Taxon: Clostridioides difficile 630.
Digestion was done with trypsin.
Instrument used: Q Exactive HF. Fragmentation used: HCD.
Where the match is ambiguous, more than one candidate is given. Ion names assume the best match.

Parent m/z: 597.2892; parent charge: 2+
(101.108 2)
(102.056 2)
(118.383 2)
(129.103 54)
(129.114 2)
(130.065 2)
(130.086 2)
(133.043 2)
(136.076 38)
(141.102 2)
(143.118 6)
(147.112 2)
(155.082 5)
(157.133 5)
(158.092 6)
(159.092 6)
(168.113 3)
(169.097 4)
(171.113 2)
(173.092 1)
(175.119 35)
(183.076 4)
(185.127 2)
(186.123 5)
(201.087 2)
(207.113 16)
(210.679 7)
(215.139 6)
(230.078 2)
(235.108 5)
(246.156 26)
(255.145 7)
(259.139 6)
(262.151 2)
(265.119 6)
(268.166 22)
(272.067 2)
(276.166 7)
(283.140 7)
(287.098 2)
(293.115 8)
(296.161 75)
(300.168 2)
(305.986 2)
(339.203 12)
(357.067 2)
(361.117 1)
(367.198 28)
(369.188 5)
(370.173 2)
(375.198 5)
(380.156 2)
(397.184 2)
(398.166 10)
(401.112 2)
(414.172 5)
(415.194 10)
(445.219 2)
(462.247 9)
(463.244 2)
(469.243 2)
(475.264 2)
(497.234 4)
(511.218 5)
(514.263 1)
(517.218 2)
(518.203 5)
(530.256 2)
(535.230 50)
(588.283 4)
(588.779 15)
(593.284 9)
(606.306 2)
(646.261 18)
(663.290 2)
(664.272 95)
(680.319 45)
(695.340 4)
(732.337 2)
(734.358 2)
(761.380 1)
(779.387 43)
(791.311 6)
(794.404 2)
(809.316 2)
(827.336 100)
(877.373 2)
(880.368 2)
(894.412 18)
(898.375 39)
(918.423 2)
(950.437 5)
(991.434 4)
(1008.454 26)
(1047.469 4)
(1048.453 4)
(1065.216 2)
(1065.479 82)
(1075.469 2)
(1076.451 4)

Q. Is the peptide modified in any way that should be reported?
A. Negative.

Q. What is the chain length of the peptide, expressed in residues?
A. 10 residues long.

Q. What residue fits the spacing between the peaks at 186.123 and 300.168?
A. The residue mass of asparagine (N) is 114.043, which matches the gap of 114.045.

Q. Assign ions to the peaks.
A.
175.119	y1
276.166	y2
462.247	y3
593.284	y4
680.319	y5
779.387	y6
894.412	y7
1008.454	y8
1065.479	y9
186.123	b2
300.168	b3
415.194	b4
514.263	b5
732.337	b7
918.423	b8
158.092	y1-NH3
259.139	y2-NH3
445.219	y3-NH3
663.290	y5-NH3
761.380	y6-H2O
877.373	y7-NH3
991.434	y8-NH3
1047.469	y9-H2O
1048.453	y9-NH3
168.113	b2-H2O
169.097	b2-NH3
283.140	b3-NH3
397.184	b4-H2O
398.166	b4-NH3
497.234	b5-NH3
101.108	a1
588.283	prec-H2O++
588.779	prec-NH3++
287.098	internal GND
129.114	Imm-R
159.092	Imm-W

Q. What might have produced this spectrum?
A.
#1 KGNDVSMWTR	0.99